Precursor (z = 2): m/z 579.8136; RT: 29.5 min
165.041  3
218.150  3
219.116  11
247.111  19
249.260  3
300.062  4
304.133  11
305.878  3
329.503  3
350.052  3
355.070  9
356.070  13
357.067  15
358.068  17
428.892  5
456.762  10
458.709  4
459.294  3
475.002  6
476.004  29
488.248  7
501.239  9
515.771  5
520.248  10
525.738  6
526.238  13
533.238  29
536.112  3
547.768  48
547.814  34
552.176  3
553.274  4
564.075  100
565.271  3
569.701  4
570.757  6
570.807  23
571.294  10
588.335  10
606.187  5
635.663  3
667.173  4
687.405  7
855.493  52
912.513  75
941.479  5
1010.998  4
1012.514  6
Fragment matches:
218.150	y2
459.294	y4
588.335	y5
687.405	y6
855.493	y8
912.513	y9
456.762	y9++
247.111	b2
304.133	b3
571.294	b6
941.479	b9
1012.514	b10
553.274	b6-H2O
219.116	a2
547.814	p-CH4SO++
570.807	p-H2O++
Possible peptides:
1. M[Oxidation]VGPAVEQIAK: 0.99
Modifications: oxidation on M1; Molecular formula: C50H87N13O16S; Monoisotopic mass: 1157.6114 Da; Error: +1.0 ppm; Intensity explained: 43%; Bonds covered: 7 of 10; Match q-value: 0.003; Source protein: Thioredoxin (trxA2, A0A060HW80); Residues: 41-51; Measured neutral mass: 1157.613 Da; Order not fixed by the main ion series: M1-V2, P4-A5, Q8-I9

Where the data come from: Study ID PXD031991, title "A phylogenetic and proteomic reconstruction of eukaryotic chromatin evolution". Nuclei isolation, acid (HCl or H2SO4) histone extraction, TCA precipitation; propionic anhydride derivatization, trypsin digestion, phenyl isocyanate derivatization; EASY-nLC 1000, 50 cm C18, 90 min gradient, Orbitrap Fusion Lumos, positive DDA with CID and HCD. Sample conditions: organism: Acanthamoeba castellanii; extract: acid-extracted histones. Digestion was done with trypsin. Instrument: Orbitrap Fusion Lumos, CID.